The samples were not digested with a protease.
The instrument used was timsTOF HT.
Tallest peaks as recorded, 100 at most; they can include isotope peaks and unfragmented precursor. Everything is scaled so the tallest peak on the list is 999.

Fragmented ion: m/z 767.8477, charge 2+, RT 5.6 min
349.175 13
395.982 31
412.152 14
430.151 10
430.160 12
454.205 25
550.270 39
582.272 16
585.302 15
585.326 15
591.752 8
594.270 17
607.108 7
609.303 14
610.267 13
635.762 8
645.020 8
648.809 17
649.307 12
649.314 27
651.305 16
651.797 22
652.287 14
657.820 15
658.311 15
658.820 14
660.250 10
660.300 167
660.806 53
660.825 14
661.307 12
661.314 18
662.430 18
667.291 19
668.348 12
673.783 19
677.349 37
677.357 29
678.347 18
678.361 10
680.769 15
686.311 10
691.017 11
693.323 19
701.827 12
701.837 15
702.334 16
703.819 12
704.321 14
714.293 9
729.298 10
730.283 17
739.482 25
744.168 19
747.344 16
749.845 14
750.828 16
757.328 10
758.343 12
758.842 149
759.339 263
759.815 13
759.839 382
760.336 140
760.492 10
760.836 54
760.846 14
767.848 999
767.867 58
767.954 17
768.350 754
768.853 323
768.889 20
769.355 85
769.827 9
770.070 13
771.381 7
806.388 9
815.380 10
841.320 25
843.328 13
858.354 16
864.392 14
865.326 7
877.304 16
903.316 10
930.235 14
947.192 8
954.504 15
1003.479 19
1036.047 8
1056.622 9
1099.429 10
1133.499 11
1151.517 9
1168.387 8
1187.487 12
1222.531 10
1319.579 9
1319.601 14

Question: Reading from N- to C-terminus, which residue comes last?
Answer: D (aspartate).

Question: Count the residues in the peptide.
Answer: 14 residues long.

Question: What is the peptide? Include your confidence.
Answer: QSPASEEEKEAKSD [99%]

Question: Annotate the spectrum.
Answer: [(349.175, "y3"), (648.809, "b12-H2O++"), (649.307, "b12-H2O++ isotope"), (651.305, "y12-H2O++"), (651.797, "y12-NH3++"), (657.820, "b12++"), (660.300, "y12++"), (660.806, "y12++ isotope"), (661.307, "y12++ 2nd isotope"), (677.349, "y6"), (678.347, "y6 isotope"), (703.819, "y13++"), (704.321, "y13++ isotope"), (729.298, "b7"), (758.842, "parent-H2O++"), (759.339, "parent-NH3++"), (759.839, "parent-NH3++ isotope"), (760.336, "parent-NH3++ 2nd isotope"), (760.836, "parent-NH3++ 3rd isotope"), (767.848, "parent++"), (768.350, "parent++ isotope"), (768.853, "parent++ 2nd isotope"), (769.355, "parent++ 3rd isotope"), (806.388, "y7"), (841.320, "b8-NH3"), (858.354, "b8"), (1133.499, "y10-H2O"), (1151.517, "y10"), (1222.531, "y11"), (1319.601, "y12")]